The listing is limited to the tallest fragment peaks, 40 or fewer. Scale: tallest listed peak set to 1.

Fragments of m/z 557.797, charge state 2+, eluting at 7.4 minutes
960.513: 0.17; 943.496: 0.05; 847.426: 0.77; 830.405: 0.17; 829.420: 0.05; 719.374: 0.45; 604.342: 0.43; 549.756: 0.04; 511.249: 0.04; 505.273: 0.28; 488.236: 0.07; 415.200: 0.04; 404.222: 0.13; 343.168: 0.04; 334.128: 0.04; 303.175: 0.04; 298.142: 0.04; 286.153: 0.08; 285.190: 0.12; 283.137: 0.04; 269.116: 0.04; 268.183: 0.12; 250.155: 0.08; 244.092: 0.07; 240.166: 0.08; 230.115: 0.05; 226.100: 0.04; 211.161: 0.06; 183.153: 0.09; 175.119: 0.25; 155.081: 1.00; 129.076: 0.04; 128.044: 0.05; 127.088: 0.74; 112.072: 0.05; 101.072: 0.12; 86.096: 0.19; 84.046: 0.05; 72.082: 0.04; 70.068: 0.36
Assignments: y1 175.119, y2 303.175, y3 404.222, y4 505.273, y5 604.342, y6 719.374, y7 847.426, y8 960.513, b2 155.081, b5 511.249, y2-NH3 286.153, y7-H2O 829.420, y7-NH3 830.405, y8-NH3 943.496, b3-H2O 250.155, a2 127.088, internal TQ 230.115, internal QD 244.092, Imm-V 72.082, Imm-Q-NH3 84.046, Imm-L/I 86.096, Imm-Q 101.072
ID: GPIQDVTTQR
Confidence: 99%
Modifications: none
Molecular formula: C46H79N15O17
Matched intensity: 80%
Bonds covered: 8 of 9
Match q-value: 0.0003
Source protein: Stabilizer of axonemal microtubules 1 isoform X1 (725523, A0A7M7H2L2)
Protein's organism: Apis mellifera
Order taken from the database: G1-P2

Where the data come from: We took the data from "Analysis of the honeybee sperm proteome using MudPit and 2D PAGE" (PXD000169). Organism: Apis mellifera. Experimental condition: material: sperm; time: adult male, 2-3 weeks after emergence; method: MudPIT, strong cation exchange then C18, Agilent QTOF. Proteins were subjected to digestion with trypsin.